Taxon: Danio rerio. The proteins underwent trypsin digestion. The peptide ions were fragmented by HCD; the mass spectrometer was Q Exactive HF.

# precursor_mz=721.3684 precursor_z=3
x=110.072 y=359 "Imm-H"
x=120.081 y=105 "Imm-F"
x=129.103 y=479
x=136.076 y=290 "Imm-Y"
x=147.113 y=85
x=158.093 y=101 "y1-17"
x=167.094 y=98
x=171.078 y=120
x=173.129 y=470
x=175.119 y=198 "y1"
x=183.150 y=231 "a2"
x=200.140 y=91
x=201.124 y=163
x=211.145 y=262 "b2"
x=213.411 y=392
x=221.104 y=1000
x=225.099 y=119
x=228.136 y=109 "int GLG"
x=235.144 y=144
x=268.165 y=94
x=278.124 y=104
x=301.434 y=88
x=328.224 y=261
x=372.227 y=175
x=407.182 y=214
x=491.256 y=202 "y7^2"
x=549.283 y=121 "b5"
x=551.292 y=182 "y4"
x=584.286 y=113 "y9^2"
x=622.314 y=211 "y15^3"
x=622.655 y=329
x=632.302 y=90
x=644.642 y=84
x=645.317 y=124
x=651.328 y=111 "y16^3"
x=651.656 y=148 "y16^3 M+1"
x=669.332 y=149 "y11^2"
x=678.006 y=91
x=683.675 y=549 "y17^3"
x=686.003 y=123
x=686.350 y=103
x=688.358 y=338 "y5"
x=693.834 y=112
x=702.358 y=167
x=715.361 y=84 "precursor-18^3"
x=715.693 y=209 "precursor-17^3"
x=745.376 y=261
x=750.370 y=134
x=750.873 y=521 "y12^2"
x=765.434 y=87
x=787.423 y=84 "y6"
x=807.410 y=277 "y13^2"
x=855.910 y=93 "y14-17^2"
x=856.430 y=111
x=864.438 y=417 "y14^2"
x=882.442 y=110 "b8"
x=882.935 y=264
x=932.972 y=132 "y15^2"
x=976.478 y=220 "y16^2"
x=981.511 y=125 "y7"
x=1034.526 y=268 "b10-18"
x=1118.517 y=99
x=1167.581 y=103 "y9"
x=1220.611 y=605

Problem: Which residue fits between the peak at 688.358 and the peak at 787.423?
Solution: The step is 99.065; valine (V) has residue mass 99.068 and matches it.

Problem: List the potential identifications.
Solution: LPSHNIYGLGEH[+57.0215]VHQTFR 0.85